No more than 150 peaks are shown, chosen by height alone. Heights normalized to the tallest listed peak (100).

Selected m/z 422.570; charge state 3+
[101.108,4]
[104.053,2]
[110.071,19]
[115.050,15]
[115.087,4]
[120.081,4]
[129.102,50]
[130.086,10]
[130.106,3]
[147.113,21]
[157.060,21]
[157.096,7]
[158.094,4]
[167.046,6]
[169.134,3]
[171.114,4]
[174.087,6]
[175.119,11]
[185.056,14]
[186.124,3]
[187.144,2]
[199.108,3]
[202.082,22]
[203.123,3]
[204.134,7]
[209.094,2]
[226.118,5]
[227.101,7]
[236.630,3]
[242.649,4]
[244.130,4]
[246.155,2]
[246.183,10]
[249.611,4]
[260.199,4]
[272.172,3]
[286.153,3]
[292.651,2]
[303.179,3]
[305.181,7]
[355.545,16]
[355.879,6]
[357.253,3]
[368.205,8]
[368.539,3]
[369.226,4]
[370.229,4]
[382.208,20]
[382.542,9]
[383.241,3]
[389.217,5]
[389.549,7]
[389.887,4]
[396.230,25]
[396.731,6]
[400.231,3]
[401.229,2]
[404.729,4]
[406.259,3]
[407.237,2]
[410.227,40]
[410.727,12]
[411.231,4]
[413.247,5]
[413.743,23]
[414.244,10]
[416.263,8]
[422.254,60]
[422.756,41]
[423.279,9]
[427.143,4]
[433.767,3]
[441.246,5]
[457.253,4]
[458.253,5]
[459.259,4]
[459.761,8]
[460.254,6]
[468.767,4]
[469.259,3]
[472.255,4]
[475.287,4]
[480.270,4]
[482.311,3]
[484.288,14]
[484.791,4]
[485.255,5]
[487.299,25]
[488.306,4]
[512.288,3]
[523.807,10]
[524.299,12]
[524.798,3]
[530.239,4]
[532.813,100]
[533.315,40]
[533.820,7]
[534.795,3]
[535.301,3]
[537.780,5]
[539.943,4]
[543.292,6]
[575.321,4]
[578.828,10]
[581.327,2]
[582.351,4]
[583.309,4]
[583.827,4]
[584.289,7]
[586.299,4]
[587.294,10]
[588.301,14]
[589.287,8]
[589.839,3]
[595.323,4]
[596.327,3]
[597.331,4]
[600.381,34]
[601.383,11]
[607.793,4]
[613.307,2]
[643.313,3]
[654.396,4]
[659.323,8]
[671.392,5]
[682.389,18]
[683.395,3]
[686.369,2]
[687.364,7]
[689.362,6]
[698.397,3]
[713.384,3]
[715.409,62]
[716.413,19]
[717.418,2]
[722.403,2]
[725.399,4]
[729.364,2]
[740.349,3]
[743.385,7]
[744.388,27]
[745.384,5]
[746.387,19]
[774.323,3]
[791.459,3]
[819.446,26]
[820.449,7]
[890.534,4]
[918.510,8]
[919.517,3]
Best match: SNPTVREVHVK
Assignment confidence: 99%
Runners-up: none
Modifications: none
Calculated monoisotopic mass: 1264.6888 Da
Share of listed intensity explained: 30%
Protein match: Prepilin-type N-terminal cleavage/methylation domain-containing protein (Amuc_1583, B2ULL6)
Position in protein: 131-141
Organism: Akkermansia muciniphila
Measured neutral mass: 1264.688 Da
Fragment matches: 101.108 -> imm. K, 110.071 -> imm. H, 129.102 -> y1-H2O, 130.086 -> y1-NH3, 130.106 -> y1-H2O isotope, 147.113 -> y1, 174.087 -> a2, 185.056 -> b2-NH3, 202.082 -> b2, 246.183 -> y2, 355.545 -> y9+++, 355.879 -> y9+++ isotope, 383.241 -> y3, 433.767 -> y7++, 475.287 -> y8-H2O++, 482.311 -> y4, 484.288 -> y8++, 484.791 -> y8++ isotope, 523.807 -> y9-H2O++, 524.299 -> y9-NH3++, 524.798 -> y9-NH3++ isotope, 532.813 -> y9++, 533.315 -> y9++ isotope, 533.820 -> y9++ 2nd isotope, 581.327 -> y10-NH3++, 589.839 -> y10++, 682.389 -> int(PTVREV), 683.395 -> int(PTVREV) isotope
Another precursor seems to contribute: KDIAIQR [z=2] - 175.119 -> y1, 244.130 -> b2, 303.179 -> y2, 416.263 -> y3, 487.299 -> y4, 600.381 -> y5, 715.409 -> y6

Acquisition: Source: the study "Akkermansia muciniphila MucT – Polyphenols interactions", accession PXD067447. The sample is from Akkermansia muciniphila ATCC BAA-835. The sample: strain: MucT (ATCC BAA-835); material: cells; medium: basal medium; treatment: vehicle control; time: 21 h. Digestion of the proteins employed trypsin. The mass spectrometer used was Orbitrap Exploris 480, with HCD as the fragmentation method.